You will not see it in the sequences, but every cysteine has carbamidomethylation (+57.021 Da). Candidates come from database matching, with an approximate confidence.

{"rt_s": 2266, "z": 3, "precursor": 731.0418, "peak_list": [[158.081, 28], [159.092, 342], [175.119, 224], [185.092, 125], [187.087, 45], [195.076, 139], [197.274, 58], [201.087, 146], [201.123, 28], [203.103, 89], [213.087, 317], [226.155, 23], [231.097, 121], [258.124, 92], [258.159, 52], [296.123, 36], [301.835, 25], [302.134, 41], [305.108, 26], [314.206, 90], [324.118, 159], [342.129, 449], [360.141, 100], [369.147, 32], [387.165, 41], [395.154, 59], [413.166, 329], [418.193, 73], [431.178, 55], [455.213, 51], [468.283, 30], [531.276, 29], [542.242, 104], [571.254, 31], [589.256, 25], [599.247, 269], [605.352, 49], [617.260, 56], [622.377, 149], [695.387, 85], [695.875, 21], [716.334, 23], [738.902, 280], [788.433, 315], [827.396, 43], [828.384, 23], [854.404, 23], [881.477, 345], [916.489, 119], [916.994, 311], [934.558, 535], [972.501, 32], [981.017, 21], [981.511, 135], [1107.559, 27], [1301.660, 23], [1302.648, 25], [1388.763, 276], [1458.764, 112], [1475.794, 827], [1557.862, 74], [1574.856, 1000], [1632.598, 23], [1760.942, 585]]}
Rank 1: ETEAWVSPIEDSPKPPPRR (prob. 99%)
Protein match: 6-phosphogluconolactonase (SMACR_00174, A0A8S8ZIU3) | Protein's organism: Sordaria macrospora | Precursor neutral mass: 2190.104 Da | Stretches of unproven order: E1-T2, P8-D11, S12-K14, P15-R18
Assignments: 159.092 (imm. W), 175.119 (y1), 185.092 (int SP), 201.087 (int EA), 203.103 (a2), 213.087 (b2-H2O), 226.155 (int PK), 231.097 (b2), 258.124 (int AW), 302.134 (int TEA), 342.129 (b3-H2O), 360.141 (b3), 387.165 (int EAW), 413.166 (b4-H2O), 431.178 (b4), 455.213 (int PIED), 542.242 (int PIEDS), 599.247 (b5-H2O), 605.352 (y5-NH3), 617.260 (b5), 622.377 (y5), 916.489 (y16 2+), 934.558 (y8), 972.501 (y17-NH3 2+), 981.017 (y17 2+), 1388.763 (y12), 1458.764 (y13-NH3), 1475.794 (y13), 1574.856 (y14), 1760.942 (y15)

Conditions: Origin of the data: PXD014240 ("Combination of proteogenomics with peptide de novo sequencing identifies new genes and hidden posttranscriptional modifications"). The sample under study is from Sordaria macrospora. Sample conditions: strain: R19027 (wild type); genotype: wild type; genome: PRJNA391581; material: mycelium; time: 7 days; medium: BMM liquid medium; method: trypsin digestion, pH 8. Protease: trypsin.